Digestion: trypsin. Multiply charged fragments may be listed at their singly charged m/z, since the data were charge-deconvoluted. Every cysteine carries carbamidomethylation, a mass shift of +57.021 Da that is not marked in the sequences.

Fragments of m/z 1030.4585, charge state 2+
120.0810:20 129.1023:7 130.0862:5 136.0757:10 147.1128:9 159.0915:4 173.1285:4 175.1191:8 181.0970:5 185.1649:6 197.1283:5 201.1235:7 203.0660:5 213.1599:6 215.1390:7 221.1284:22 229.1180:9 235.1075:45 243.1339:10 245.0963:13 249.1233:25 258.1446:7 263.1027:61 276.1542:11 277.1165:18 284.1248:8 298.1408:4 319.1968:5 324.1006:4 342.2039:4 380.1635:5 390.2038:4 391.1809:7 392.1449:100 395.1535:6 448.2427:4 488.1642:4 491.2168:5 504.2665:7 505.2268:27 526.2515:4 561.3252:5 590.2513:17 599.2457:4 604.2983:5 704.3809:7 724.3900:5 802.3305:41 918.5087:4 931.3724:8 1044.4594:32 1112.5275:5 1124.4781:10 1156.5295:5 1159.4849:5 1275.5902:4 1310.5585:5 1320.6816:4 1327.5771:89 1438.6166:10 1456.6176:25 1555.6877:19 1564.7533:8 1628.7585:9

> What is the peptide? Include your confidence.
DFEIVEPADLEPDRDDNA (confidence 0.99)

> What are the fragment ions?
392.14 = b3, 1327.58 = y12, 263.10 = b2, 235.11 = a2, 802.33 = y7, 1044.46 = y9, 505.23 = b4, 249.12 = internal FE-CO, 1456.62 = y13, 120.08 = imm. F, 1555.69 = y14, 277.12 = internal FE, 590.25 = y5, 1438.62 = y13-H2O, 243.13 = internal EI, 229.12 = internal VE, 931.37 = y8, 284.12 = internal PAD, 201.12 = internal VE-CO, 215.14 = internal EI-CO, 185.16 = internal IV-CO, 213.16 = internal IV, 1159.48 = y10, 1310.56 = y12-NH3, 604.30 = b5, 342.20 = internal EIV, 298.14 = internal EPA, 526.25 = internal PADLE, 390.20 = internal FEI, 599.25 = internal PDRDD